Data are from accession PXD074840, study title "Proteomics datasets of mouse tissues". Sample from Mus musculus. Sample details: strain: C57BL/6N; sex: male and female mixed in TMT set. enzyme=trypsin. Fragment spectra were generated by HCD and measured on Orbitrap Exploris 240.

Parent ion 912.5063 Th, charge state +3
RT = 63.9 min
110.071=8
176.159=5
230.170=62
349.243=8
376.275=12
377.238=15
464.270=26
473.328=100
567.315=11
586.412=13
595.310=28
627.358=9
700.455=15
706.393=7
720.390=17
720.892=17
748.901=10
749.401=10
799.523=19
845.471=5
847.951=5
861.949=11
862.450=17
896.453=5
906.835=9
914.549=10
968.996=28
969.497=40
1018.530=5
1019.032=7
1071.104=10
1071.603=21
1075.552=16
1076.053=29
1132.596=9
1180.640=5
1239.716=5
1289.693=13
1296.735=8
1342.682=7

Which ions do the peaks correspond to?
whole tag at 230.170, a1 at 349.243, y1 at 376.275, b1 at 377.238, b2 at 464.270, y2 at 473.328, a3 at 567.315, y3 at 586.412, b3 at 595.310, b7^2 at 627.358, y4 at 700.455, b9^2 at 720.390, b9^2+i at 720.892, b10^2 at 748.901, b10^2+i at 749.401, y5 at 799.523, internal PGFK(+229.16)GE at 845.471, b12^2 at 861.949, b12^2+i at 862.450, b6 at 896.453, precursor-NH3^3 at 906.835, y6 at 914.549, b14^2 at 968.996, b14^2+i at 969.497, b15^2 at 1018.530, b15^2+i at 1019.032, y16^2 at 1071.104, y16^2+i at 1071.603, b16^2 at 1075.552, b16^2+i at 1076.053, y9 at 1239.716, y10 at 1296.735

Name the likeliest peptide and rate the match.
(+229.16)-FSMPGFK(+229.16)GEGPEVDVNLPK(+229.16) [very high, 99%]

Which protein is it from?
AHNAK nucleoprotein (Ahnak, E9Q616), residues 2886 to 2904.

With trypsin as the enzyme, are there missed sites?
1 (after K7).